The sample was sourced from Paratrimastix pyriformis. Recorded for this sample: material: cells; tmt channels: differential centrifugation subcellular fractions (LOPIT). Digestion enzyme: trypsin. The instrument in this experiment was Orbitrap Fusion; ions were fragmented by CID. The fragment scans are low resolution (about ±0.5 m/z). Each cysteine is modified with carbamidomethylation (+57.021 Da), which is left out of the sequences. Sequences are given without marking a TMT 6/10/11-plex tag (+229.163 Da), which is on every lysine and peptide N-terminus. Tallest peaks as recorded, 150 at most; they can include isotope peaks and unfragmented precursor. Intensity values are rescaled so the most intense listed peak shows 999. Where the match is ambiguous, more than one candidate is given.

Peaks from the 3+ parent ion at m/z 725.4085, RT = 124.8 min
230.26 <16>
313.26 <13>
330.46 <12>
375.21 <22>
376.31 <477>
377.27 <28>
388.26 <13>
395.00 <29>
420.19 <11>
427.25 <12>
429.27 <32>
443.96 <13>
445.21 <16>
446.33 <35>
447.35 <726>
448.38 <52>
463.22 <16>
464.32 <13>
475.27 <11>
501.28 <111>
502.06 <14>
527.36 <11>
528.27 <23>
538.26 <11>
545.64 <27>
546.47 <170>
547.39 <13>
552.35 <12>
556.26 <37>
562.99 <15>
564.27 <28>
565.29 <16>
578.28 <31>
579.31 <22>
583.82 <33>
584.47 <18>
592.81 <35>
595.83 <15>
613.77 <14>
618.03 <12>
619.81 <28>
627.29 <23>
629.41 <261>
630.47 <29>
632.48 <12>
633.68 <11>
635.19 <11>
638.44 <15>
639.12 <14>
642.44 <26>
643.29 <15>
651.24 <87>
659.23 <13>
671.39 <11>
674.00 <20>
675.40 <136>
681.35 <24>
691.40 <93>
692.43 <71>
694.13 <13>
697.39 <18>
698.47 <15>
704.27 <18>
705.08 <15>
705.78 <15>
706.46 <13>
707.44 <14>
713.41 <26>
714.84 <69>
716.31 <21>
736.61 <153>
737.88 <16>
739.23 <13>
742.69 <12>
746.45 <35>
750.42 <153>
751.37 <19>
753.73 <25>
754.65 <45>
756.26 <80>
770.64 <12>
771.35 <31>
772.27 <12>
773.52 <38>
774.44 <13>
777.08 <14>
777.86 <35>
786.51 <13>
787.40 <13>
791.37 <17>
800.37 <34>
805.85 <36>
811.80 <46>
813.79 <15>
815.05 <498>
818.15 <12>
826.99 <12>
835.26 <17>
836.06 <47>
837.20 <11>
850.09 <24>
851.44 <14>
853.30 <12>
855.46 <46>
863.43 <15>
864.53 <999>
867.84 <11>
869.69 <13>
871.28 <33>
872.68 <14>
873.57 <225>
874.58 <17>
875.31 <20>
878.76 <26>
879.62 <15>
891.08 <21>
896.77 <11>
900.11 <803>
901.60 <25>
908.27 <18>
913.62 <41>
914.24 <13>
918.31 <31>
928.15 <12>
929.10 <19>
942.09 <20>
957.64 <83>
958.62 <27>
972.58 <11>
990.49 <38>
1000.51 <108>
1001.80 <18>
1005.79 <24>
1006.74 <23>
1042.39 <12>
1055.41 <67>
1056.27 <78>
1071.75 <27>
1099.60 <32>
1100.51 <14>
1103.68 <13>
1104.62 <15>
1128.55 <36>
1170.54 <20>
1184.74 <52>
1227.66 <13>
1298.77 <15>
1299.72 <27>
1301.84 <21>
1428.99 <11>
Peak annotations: 376.31 -> y1 +K, 447.35 -> y2 +A, 546.47 -> y3 +V, 675.40 -> y4 +E, 746.45 -> y5 +A, 990.49 -> y7 +DE, 1301.84 -> y10 +PTL, 651.24 -> y10++, 773.52 -> y12++ +PF, 501.28 -> b3 +SAL, 629.41 -> b4 +Q, 873.57 -> b6 +PF, 1071.75 -> b8 +PT, 1184.74 -> b9 +L, 1299.72 -> b10 +D, 750.42 -> b12++ +EA, 815.05 -> b13++ +E, 864.53 -> b14++ +V, 900.11 -> b15++ +A, 377.27 -> y1 M+1, 448.38 -> y2 M+1, 547.39 -> y3 M+1, 630.47 -> b4 M+1, 874.58 -> b6 M+1
Suggested sequence: SALQPFPTLDEAEVAK, 0.99
PTMs: only the fixed ones
Monoisotopic mass: 2173.2036 Da
Matched intensity: 62%
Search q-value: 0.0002
Protein: CCR4-NOT transcription complex subunit 1 (PAPYR_2662, A0ABQ8UNT2)
Position in protein: 333-348
Organism: Paratrimastix pyriformis